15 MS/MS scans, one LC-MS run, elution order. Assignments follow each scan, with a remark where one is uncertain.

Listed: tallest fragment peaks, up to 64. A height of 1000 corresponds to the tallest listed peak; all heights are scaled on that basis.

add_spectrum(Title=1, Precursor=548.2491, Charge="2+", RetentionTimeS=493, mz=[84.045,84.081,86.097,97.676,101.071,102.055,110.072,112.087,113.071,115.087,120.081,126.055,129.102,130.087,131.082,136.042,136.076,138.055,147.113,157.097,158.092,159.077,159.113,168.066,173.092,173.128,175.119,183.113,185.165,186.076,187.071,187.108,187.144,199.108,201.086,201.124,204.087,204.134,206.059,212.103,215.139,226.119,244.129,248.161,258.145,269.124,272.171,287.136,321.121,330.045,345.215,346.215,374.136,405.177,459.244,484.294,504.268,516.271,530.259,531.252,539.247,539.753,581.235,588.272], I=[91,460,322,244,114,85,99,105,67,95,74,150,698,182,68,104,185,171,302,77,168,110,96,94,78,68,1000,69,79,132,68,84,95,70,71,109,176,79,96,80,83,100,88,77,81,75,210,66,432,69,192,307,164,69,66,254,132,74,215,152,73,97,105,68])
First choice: not identified

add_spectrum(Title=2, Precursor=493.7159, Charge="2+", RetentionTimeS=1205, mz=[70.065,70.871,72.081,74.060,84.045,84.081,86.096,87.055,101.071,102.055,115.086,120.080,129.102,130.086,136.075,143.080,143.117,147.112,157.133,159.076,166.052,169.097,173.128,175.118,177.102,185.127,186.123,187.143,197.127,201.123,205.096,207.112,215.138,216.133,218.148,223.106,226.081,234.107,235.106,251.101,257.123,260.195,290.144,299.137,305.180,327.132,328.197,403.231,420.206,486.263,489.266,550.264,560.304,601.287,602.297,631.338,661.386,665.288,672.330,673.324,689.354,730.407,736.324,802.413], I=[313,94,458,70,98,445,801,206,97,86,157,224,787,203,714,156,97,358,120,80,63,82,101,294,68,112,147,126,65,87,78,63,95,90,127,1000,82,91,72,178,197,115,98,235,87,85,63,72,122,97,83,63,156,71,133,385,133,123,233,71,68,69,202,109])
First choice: SYADM(+15.99)LDR
Estimated probability: 0.90
Runners-up: none found
Modifications: oxidation on M5 | Calculated mass: 985.4175 Da | Termini: one end was not made by the enzyme
Labelled peaks:
86.096 → imm L/I
136.075 → imm Y
175.118 → y1
223.106 → a2
251.101 → b2
290.144 → y2
403.231 → y3
486.263 → y4-CH4SO
550.264 → y4
601.287 → y5-CH4SO
665.288 → y5
672.330 → y6-CH4SO
736.324 → y6

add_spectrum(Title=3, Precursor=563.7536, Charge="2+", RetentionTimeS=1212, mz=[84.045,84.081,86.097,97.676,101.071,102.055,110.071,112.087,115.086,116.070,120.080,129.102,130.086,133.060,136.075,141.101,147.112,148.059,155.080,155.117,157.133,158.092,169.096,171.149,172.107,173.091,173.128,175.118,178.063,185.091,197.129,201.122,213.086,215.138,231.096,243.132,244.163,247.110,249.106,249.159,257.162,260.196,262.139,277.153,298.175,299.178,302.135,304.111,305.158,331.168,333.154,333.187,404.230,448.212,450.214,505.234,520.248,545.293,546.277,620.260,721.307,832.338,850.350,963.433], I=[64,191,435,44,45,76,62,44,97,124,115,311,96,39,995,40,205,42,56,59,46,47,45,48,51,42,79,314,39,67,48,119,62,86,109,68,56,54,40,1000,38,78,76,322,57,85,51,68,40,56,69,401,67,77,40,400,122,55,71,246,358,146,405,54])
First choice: YLETN(+0.98)GN(+0.98)GTR
Estimated probability: 0.99
Runners-up: none found
Modifications: deamidation on N5 and deamidation on N7 | Calculated mass: 1125.4938 Da
Labelled peaks:
84.045 → imm E-H2O
86.097 → imm L/I
102.055 → imm E
112.087 → imm R-NH3
136.075 → imm Y
158.092 → y1-NH3
175.118 → y1
213.086 → internal ET-H2O
215.138 → internal LE-CO
231.096 → internal ET
243.132 → internal LE
249.159 → a2
277.153 → b2
333.187 → y3
448.212 → y4
505.234 → y5
620.260 → y6
721.307 → y7
832.338 → y8-H2O
850.350 → y8
963.433 → y9

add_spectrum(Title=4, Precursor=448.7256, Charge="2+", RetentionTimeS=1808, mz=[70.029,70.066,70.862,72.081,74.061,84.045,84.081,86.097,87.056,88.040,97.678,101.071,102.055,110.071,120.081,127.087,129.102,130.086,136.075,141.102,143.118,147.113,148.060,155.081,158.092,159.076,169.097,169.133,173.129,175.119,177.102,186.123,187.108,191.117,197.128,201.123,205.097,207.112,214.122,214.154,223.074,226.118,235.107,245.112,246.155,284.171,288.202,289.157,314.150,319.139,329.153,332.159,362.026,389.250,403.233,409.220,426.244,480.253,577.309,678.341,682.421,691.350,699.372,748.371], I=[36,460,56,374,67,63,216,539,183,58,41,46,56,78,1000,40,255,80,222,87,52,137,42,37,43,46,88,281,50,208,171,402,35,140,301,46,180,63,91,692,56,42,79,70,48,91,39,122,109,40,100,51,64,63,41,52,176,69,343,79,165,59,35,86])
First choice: FGNPAYAR as its M+1 isotope
Estimated probability: 0.99
Runners-up: none found
Modifications: none | Calculated mass: 894.4348 Da
Labelled peaks:
70.066 → imm P
87.056 → imm N
120.081 → imm F
136.075 → imm Y
158.092 → y1-NH3
175.119 → y1
177.102 → a2
205.097 → b2
246.155 → y2
289.157 → y5²⁺
319.139 → b3
332.159 → internal PAY
409.220 → y3
480.253 → y4
577.309 → y5
691.350 → y6
748.371 → y7

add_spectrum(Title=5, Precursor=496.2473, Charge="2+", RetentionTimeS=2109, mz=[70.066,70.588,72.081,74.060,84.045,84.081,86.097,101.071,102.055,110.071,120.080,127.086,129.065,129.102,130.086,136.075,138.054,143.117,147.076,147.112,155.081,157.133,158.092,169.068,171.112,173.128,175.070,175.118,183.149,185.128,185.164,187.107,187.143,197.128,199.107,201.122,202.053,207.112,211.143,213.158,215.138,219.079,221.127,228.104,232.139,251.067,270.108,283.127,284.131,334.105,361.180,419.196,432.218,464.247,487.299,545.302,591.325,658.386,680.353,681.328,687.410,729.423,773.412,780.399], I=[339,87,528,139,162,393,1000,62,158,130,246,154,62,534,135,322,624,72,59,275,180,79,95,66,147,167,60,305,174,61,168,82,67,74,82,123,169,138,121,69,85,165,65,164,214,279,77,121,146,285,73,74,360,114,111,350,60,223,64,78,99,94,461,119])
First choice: AM(+15.99)DLIAEGR
Estimated probability: 0.99
Runners-up: none found
Modifications: oxidation on M2 | Calculated mass: 990.4804 Da | Termini: one end was not made by the enzyme
Labelled peaks:
84.045 → imm E-H2O
86.097 → imm L/I
102.055 → imm E
155.081 → b2-CH4SO
158.092 → y1-NH3
175.118 → y1
219.079 → b2
232.139 → y2
270.108 → b3-CH4SO
334.105 → b3
361.180 → y3
432.218 → y4
464.247 → precursor-CH4SO²⁺
545.302 → y5
658.386 → y6
773.412 → y7

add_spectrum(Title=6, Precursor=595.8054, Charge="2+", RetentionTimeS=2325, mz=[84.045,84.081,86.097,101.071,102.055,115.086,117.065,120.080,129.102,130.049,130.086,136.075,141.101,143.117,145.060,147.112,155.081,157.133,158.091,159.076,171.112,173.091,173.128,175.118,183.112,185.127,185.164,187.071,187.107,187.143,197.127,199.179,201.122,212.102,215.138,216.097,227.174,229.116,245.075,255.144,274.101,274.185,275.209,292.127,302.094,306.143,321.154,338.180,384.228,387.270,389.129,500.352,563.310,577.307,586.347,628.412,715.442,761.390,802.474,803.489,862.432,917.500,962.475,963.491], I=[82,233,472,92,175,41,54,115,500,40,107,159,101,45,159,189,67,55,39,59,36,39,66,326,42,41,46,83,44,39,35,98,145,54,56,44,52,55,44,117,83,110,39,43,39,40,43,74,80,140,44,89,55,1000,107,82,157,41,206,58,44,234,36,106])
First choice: SGEDSSQIIVR
Estimated probability: 0.99
Runners-up: none found
Modifications: none | Calculated mass: 1189.5939 Da | Termini: one end was not made by the enzyme
Labelled peaks:
84.045 → imm E-H2O
86.097 → imm L/I
101.071 → imm Q
102.055 → imm E
117.065 → a2
145.060 → b2
158.091 → y1-NH3
175.118 → y1
274.101 → b3
274.185 → y2
302.094 → internal GED
387.270 → y3
389.129 → b4
500.352 → y4
628.412 → y5
715.442 → y6
802.474 → y7
917.500 → y8

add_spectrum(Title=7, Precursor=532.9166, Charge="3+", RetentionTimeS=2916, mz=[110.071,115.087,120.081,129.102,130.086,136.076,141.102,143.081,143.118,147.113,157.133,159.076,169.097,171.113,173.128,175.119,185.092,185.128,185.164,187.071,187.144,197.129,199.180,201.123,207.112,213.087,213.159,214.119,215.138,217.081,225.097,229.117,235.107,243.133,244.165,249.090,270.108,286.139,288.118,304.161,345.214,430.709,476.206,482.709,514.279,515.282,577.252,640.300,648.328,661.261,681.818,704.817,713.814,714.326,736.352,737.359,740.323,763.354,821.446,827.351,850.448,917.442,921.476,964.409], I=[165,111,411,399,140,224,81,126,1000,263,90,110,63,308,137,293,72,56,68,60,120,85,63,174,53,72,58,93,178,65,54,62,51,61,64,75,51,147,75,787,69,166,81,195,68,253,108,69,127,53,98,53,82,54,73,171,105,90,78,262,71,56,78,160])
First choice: GIM(+15.99)TTIHSYTGDQ(+0.98)R
Estimated probability: 0.99
Runners-up: none found
Modifications: oxidation on M3 and deamidation on Q13 | Calculated mass: 1595.7250 Da
Labelled peaks:
110.071 → imm H
136.076 → imm Y
143.118 → a2
159.076 → internal TG
171.113 → b2
175.119 → y1
187.144 → internal TI-CO
197.129 → internal TI-H2O
215.138 → internal TI
225.097 → internal HS
249.090 → internal M(+15.99)T
304.161 → y2
476.206 → y4
482.709 → y8²⁺
577.252 → y5
640.300 → y11²⁺
681.818 → y12-CH4SO²⁺
704.817 → y12-H2O²⁺
713.814 → y12²⁺
740.323 → y6
827.351 → y7
964.409 → y8

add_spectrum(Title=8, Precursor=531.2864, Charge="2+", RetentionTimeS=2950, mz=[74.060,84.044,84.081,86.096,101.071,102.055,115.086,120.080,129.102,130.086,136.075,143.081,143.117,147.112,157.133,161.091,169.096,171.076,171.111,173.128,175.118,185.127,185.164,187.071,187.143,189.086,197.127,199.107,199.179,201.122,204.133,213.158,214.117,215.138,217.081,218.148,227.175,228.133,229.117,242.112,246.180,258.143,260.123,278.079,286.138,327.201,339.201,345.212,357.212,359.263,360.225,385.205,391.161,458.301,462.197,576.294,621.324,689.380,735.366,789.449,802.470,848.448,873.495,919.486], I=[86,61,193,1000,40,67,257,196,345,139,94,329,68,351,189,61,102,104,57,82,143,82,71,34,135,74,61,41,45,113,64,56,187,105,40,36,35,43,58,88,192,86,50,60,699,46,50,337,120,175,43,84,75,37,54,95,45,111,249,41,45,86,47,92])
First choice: AAALNM(+31.99)IPTK
Estimated probability: 0.90
Runners-up: none found
Modifications: dioxidation on M6 | Calculated mass: 1060.5587 Da
Labelled peaks:
74.060 → imm T
84.081 → imm K-NH3
86.096 → imm L/I
115.086 → a2
129.102 → y1-H2O
130.086 → y1-NH3
143.081 → b2
147.112 → y1
214.117 → b3
327.201 → b4
345.212 → y3
391.161 → internal LNM(+31.99)
462.197 → internal ALNM(+31.99)
621.324 → y5
735.366 → y6
848.448 → y7
919.486 → y8

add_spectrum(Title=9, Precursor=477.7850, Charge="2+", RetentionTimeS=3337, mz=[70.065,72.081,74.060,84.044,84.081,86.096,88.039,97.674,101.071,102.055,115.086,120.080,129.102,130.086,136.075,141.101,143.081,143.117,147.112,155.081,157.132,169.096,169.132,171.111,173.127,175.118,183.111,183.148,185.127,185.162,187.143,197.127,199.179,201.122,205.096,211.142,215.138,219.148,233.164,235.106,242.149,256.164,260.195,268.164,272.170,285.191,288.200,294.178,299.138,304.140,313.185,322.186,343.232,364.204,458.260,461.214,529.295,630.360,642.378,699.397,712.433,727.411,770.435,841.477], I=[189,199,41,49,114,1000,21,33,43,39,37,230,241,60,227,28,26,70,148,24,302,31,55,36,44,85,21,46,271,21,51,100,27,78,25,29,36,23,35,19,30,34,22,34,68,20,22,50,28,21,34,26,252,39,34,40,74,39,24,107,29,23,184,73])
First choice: LAAGIADPVK
Estimated probability: 0.99
Runners-up: none found
Modifications: none | Calculated mass: 953.5546 Da | Termini: one end was not made by the enzyme
Labelled peaks:
70.065 → imm P
72.081 → imm V
84.081 → imm K-NH3
86.096 → imm L/I
88.039 → imm D
115.086 → internal AA-CO
129.102 → y1-H2O
130.086 → y1-NH3
143.081 → internal AA
143.117 → internal GI-CO
147.112 → y1
157.132 → a2
169.132 → internal PV-CO
171.111 → internal GI
185.127 → b2
197.127 → internal PV
242.149 → internal AGI
256.164 → b3
285.191 → a4
313.185 → b4
343.232 → y3
458.260 → y4
529.295 → y5
642.378 → y6
699.397 → y7
770.435 → y8
841.477 → y9

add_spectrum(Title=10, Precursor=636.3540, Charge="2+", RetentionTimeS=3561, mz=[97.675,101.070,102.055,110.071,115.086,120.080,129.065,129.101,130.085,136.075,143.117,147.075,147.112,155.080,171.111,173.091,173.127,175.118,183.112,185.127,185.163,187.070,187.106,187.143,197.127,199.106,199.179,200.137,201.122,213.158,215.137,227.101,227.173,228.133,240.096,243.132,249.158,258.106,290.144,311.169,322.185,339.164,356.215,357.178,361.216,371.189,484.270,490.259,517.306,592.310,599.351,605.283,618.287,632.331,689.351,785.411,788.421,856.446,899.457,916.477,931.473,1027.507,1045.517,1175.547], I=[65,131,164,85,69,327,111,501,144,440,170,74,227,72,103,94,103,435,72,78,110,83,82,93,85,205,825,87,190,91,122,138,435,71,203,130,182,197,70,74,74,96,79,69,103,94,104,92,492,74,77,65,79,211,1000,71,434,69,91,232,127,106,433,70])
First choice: IIEQVGN(+0.98)GVSVR
Estimated probability: 0.99
Runners-up: none found
Modifications: deamidation on N7 | Calculated mass: 1270.6881 Da
Labelled peaks:
101.070 → imm Q
102.055 → imm E
175.118 → y1
187.106 → internal VS
199.179 → a2
200.137 → internal QV-CO
215.137 → internal IE-CO
227.173 → b2
228.133 → internal QV
240.096 → internal EQ-H2O
243.132 → internal IE
258.106 → internal EQ
356.215 → b3
361.216 → y3
371.189 → internal IEQ
484.270 → b4
517.306 → y5
632.331 → y6
689.351 → y7
788.421 → y8
899.457 → y9-NH3
916.477 → y9
1027.507 → y10-H2O
1045.517 → y10

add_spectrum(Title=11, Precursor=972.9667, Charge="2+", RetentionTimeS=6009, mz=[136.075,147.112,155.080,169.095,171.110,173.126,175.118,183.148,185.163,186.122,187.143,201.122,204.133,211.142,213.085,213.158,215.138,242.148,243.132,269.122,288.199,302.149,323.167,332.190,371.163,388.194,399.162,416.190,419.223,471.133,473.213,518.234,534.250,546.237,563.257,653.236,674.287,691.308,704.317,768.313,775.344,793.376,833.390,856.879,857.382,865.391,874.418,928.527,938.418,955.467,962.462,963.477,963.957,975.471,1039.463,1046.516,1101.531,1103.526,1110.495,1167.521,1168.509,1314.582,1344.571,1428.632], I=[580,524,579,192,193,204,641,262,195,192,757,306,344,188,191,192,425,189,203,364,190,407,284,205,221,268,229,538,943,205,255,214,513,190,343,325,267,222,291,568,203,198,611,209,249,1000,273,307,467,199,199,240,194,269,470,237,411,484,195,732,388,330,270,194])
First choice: TIPGFNFGATGISM(+15.99)DSGAGK as its M+1 isotope
Estimated probability: 0.99
Runners-up: none found
Modifications: oxidation on M14 | Calculated mass: 1942.9095 Da
Labelled peaks:
147.112 → y1
186.122 → y2-H2O
187.143 → a2
204.133 → y2
215.138 → b2
302.149 → internal PGF
332.190 → y4
416.190 → internal PGFN
419.223 → y5
534.250 → y6
563.257 → internal PGFNF
704.317 → y8-CH4SO
768.313 → y8
833.390 → y18-CH4SO²⁺
856.879 → y18-NH3²⁺
857.382 → y18-NH3²⁺+i
865.391 → y18²⁺
874.418 → y10-CH4SO
938.418 → y10
975.471 → y11-CH4SO
1039.463 → y11
1103.526 → y13-CH4SO
1110.495 → y12
1167.521 → y13
1314.582 → y14
1428.632 → y15

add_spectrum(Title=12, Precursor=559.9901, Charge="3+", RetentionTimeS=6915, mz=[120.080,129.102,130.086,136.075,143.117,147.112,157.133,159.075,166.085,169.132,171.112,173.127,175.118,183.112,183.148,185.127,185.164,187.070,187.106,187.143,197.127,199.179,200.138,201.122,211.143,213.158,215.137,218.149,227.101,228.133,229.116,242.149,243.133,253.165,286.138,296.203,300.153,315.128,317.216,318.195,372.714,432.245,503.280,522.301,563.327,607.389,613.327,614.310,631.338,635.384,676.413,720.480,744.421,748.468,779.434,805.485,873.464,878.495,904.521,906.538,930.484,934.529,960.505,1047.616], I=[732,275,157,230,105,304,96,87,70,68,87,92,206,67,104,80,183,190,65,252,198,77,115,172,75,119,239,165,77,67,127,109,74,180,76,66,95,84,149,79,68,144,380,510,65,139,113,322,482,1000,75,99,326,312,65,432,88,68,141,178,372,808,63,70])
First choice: (+26.02)-LRPELLGEIQADVAK
Estimated probability: 0.75
Runners-up: none found
Labelled peaks:
129.102 → y1-H2O
130.086 → y1-NH3
143.117 → internal LG-CO
147.112 → y1
159.075 → internal GE-CO
171.112 → internal LG
187.070 → internal GE
200.138 → y2-H2O
201.122 → y2-NH3
215.137 → internal EL-CO
218.149 → y2
227.101 → internal PE
242.149 → internal IQ
243.133 → internal EL
286.138 → internal ADV
296.203 → b2
300.153 → internal LGE
315.128 → internal QAD
317.216 → y3
318.195 → b5²⁺
372.714 → y7²⁺
432.245 → y4
503.280 → y5
522.301 → b4
607.389 → a5
613.327 → y6-H2O
614.310 → y6-NH3
631.338 → y6
635.384 → b5
744.421 → y7
748.468 → b6
805.485 → b7
873.464 → y8
906.538 → a8
930.484 → y9
934.529 → b8
1047.616 → b9

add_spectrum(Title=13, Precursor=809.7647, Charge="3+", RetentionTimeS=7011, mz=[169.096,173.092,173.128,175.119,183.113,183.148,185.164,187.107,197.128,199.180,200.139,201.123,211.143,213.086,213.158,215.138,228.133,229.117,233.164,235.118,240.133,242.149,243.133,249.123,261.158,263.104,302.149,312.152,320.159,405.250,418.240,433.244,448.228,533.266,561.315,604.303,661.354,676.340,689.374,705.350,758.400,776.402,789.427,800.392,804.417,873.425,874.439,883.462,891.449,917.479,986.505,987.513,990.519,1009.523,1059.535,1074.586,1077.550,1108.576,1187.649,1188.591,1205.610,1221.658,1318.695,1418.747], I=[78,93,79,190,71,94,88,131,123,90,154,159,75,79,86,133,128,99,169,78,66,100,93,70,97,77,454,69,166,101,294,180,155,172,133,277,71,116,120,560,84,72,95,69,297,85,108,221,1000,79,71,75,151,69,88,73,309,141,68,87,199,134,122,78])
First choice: ATFIIDPHNVIQSVSVTADSVGR as its M+1 isotope
Estimated probability: 0.99
Runners-up: none found
Modifications: none | Calculated mass: 2425.2601 Da
Labelled peaks:
169.096 → internal SV-H2O
173.092 → b2
173.128 → internal VT-CO
175.119 → y1
183.113 → internal VT-H2O
185.164 → internal VI-CO
187.107 → internal SV
201.123 → internal VT
213.086 → internal DP
213.158 → internal VI
229.117 → internal ID
233.164 → internal FI-CO
235.118 → internal PH
242.149 → internal IQ
249.123 → internal TF
261.158 → internal FI
302.149 → b3-H2O
320.159 → b3
405.250 → a4
418.240 → y4
433.244 → b4
448.228 → internal PHNV
533.266 → y5
561.315 → internal PHNVI
604.303 → y6
661.354 → b6
689.374 → internal PHNVIQ
705.350 → y7
758.400 → b7
804.417 → y8
883.462 → y17²⁺
891.449 → y9
990.519 → y10
1059.535 → y11-H2O
1077.550 → y11
1108.576 → b10
1188.591 → y12-NH3
1205.610 → y12
1221.658 → b11
1318.695 → y13
1418.747 → b13-H2O

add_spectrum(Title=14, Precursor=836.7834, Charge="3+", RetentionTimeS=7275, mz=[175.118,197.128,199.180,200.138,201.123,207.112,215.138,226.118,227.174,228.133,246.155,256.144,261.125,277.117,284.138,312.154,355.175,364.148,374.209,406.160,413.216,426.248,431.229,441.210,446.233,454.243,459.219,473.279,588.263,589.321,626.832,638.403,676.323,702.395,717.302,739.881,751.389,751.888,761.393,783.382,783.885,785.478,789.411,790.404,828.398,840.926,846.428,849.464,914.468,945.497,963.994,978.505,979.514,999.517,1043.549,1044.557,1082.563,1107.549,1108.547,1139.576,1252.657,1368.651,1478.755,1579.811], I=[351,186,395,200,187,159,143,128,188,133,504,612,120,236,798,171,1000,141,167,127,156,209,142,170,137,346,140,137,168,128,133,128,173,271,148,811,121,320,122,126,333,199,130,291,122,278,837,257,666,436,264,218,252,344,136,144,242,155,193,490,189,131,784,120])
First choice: LIPWAVFTTPELGHVGLTEAEAR as its M+1 isotope
Estimated probability: 0.99
Runners-up: none found
Modifications: none | Calculated mass: 2506.3220 Da
Labelled peaks:
175.118 → y1
197.128 → internal LT-H2O
199.180 → a2
215.138 → internal LT
227.174 → b2
246.155 → y2
256.144 → internal PW-CO
284.138 → internal PW
355.175 → internal PWA
446.233 → y4
454.243 → internal PWAV
626.832 → y12²⁺
676.323 → y6
739.881 → y14²⁺
789.411 → y7
790.404 → y15²⁺
840.926 → y16²⁺
846.428 → y8
914.468 → y17²⁺
945.497 → y9
963.994 → y18²⁺
999.517 → y19²⁺
1082.563 → y10
1139.576 → y11
1252.657 → y12
1478.755 → y14
1579.811 → y15

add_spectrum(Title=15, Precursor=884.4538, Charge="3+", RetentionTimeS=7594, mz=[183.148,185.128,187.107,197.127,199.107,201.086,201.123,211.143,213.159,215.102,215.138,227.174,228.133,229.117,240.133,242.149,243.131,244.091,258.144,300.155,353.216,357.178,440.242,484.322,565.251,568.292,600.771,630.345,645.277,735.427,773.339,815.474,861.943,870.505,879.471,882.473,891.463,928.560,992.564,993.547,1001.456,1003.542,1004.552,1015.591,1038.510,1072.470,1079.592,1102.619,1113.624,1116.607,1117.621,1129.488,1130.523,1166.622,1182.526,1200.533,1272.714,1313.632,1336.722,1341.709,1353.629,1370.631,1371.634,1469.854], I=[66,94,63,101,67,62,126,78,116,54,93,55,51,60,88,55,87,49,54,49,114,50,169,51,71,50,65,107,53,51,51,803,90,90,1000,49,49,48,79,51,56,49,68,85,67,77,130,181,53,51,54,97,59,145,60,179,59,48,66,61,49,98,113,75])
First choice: VDTEAEQDLAGALGISSIPTLM(+15.99)VFR as its M+2 isotope
Estimated probability: 0.98
Runners-up: none found
Modifications: oxidation on M22 | Calculated mass: 2648.3367 Da
Labelled peaks:
187.107 → a2
215.102 → b2
240.133 → internal GIS-H2O
242.149 → internal LAG
258.144 → internal GIS
300.155 → internal DLA
357.178 → internal QDL
440.242 → y7²⁺
568.292 → y4
645.277 → b6
773.339 → b7
815.474 → y7-CH4SO
879.471 → y7
928.560 → y8-CH4SO
992.564 → y8
1001.456 → b9
1015.591 → y9-CH4SO
1072.470 → b10
1079.592 → y9
1102.619 → y10-CH4SO
1129.488 → b11
1166.622 → y10
1182.526 → b12-H2O
1200.533 → b12
1313.632 → b13
1336.722 → y12
1353.629 → b14-NH3
1370.631 → b14
1371.634 → b14+i

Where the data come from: The protease here was trypsin. Run on Q Exactive Plus, fragmented with HCD.